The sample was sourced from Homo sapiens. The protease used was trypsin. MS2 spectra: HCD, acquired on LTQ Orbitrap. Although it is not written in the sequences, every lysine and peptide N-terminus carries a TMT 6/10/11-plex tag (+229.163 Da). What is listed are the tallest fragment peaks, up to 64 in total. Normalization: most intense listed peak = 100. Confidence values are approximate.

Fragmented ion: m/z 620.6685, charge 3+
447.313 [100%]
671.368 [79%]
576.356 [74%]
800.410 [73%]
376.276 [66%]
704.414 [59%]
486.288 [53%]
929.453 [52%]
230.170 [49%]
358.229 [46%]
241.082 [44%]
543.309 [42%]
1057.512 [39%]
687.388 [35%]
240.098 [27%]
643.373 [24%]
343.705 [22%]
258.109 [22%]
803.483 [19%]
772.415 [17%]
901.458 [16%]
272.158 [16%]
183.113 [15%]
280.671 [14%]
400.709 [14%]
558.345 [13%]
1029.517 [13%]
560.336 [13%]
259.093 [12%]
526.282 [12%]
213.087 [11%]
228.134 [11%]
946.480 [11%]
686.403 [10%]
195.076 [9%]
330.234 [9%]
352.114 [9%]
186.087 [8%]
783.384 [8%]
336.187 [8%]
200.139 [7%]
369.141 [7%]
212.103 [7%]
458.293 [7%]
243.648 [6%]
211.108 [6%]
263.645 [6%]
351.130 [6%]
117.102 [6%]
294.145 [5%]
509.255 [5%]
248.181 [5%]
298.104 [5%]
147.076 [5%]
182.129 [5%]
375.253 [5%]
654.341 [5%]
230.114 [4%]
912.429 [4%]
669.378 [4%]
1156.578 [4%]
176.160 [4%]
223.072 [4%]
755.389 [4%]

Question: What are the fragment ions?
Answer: 186.09: int QG; 200.14: int QV-CO; 228.13: int QV; 230.11: int QE-CO; 230.17: whole tag; 240.10: int QE-H2O; 241.08: int EE-H2O; 258.11: int QE; 259.09: int EE; 330.23: a1; 343.71: y4-H2O++; 358.23: b1; 376.28: y1; 447.31: y2; 458.29: a2; 486.29: b2; 526.28: b3-NH3; 543.31: b3; 558.35: y3-H2O; 576.36: y3; 643.37: a4; 654.34: b4-NH3; 671.37: b4; 686.40: y4-H2O; 687.39: y4-NH3; 704.41: y4; 772.42: a5; 783.38: b5-NH3; 800.41: b5; 803.48: y5; 901.46: a6; 912.43: b6-NH3; 929.45: b6; 1029.52: a7; 1057.51: b7; 1156.58: b8

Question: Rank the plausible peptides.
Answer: {"QQGQEEQVQEAK": "99%"}

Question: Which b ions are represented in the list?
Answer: b1, b2, b3, b4, b5, b6, b7 and b8.

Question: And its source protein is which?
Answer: Ankyrin-1 (ANK1, P16157), residues 1779 to 1790.

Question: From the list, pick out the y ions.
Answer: y1, y2, y3, y4 and y5.

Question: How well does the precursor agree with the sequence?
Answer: The error is +2.5 ppm, given a calculated m/z of 620.6670.